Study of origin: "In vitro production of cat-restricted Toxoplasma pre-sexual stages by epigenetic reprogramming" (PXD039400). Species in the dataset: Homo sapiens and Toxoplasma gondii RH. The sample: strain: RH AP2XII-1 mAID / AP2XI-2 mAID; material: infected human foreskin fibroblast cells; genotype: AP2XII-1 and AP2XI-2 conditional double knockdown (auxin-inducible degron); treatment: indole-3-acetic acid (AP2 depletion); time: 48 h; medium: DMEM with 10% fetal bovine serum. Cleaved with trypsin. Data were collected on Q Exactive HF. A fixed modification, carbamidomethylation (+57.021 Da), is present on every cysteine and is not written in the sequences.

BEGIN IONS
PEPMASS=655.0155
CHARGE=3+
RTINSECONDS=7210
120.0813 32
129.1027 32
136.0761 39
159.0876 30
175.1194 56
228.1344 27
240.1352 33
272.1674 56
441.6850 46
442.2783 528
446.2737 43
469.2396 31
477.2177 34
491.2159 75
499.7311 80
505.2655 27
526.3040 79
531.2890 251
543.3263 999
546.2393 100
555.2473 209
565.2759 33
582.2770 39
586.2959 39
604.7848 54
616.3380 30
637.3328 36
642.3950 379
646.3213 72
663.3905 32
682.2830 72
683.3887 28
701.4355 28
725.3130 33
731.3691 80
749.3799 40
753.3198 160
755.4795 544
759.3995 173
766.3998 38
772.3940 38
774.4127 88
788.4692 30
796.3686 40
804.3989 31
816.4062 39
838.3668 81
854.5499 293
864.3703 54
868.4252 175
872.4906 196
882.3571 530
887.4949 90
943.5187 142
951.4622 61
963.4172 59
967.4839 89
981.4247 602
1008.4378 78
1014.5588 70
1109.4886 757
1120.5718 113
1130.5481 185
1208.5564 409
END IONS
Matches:
  TGEEQHAEVQVLVPSALR: confident
Backbone bonds with an ion: 10 of 17; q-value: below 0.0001; From protein: Putative transmembrane protein (BN1205_054570, V4ZBY1); Residues: 520-537; Protein's organism: Toxoplasma gondii; Precursor neutral mass: 1962.025 Da
Matched peaks: 175.12 y1 | 228.13 VQ internal | 272.17 y5(2+) | 441.69 b8(2+) | 446.27 y4 | 491.22 b9(2+) | 526.30 y5-17 | 543.33 y5 | 546.24 b10-18(2+) | 555.25 b10(2+) | 604.78 b11(2+) | 642.40 y6 | 682.28 b6 | 753.32 b7 | 755.48 y7 | 854.55 y8 | 882.36 b8 | 963.42 b9-18 | 981.42 b9 | 1109.49 b10 | 1208.56 b11